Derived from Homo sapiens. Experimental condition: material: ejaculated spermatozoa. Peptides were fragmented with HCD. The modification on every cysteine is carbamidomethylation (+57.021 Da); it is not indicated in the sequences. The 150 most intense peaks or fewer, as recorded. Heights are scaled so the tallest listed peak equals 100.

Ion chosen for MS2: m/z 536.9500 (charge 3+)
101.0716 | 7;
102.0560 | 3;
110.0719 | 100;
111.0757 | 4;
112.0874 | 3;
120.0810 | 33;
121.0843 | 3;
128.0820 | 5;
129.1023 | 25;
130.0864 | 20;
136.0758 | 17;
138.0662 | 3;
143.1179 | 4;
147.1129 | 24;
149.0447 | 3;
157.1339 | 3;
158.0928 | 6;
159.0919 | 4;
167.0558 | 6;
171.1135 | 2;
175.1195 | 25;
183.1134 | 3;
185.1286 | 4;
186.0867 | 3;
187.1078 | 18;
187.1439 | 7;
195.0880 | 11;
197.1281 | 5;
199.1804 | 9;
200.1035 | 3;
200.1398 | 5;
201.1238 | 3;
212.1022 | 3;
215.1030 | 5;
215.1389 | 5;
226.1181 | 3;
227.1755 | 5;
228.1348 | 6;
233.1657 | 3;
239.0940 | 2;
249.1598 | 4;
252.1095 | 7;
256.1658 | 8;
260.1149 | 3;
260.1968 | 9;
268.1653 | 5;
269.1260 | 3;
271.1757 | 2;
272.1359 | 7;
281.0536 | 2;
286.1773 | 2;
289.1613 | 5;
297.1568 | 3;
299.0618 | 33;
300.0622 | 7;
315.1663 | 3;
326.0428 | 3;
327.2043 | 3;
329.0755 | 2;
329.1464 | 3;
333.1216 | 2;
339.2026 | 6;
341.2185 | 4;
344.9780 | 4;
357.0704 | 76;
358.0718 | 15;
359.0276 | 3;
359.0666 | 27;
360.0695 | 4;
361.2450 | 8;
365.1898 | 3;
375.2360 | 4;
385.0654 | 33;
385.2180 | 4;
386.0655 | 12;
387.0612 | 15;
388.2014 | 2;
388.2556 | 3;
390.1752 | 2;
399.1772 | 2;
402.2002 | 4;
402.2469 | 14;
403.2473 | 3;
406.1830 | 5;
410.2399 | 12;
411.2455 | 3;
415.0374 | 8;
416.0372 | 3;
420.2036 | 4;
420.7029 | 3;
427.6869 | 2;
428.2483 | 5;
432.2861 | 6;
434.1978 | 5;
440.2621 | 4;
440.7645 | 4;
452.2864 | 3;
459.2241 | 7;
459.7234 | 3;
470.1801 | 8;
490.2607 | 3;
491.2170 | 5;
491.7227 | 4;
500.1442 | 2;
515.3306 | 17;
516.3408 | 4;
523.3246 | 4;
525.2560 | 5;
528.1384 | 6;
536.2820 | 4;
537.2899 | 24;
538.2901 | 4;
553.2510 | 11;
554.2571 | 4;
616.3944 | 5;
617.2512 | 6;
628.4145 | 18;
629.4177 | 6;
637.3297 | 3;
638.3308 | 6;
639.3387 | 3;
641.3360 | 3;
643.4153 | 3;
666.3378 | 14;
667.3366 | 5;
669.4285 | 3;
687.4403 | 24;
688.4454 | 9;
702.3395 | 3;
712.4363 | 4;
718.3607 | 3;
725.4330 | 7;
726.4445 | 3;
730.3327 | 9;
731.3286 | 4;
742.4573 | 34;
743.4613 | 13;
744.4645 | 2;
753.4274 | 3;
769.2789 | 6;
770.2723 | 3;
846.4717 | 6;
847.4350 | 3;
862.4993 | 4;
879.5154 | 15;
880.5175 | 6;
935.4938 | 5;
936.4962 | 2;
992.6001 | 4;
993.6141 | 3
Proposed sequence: HGM(ox)QFLHNLILNR
Reliability: 90%
PTMs: oxidation on M3 | Formula: C71H113N23O18S | Theoretical neutral mass: 1607.8355 Da | Error: -4.5 ppm | Backbone bonds with an ion: 10 of 12 | Order not fixed by the main ion series: H1-G2, M3-Q4
Interpreted peaks: imm Q = 101.0716, imm H = 110.0719, imm H M+1 = 111.0757, imm R-NH3 = 112.0874, imm F = 120.0810, imm F M+1 = 121.0843, y1-NH3 = 158.0928, y1 = 175.1195, b2 = 195.0880, y2-NH3 = 272.1359, y2 = 289.1613, GM(ox)Q internal = 333.1216, NLI internal = 341.2185, y3-NH3 = 385.2180, y3 = 402.2469, y3 M+1 = 403.2473, b4-CH4SO = 406.1830, b7²⁺ = 434.1978, y7²⁺ = 440.2621, y7²⁺ M+1 = 440.7645, b4 = 470.1801, b8²⁺ = 491.2170, b8²⁺ M+1 = 491.7227, y4 = 515.3306, b5-CH4SO = 553.2510, b5-CH4SO M+1 = 554.2571, b5 = 617.2512, y5 = 628.4145, y5 M+1 = 629.4177, b6-CH4SO = 666.3378, b6-CH4SO M+1 = 667.3366, a6 = 702.3395, y6-NH3 = 725.4330, b6 = 730.3327, y6 = 742.4573, y6 M+1 = 743.4613, y6 M+2 = 744.4645, y7 = 879.5154, y7 M+1 = 880.5175, y8 = 992.6001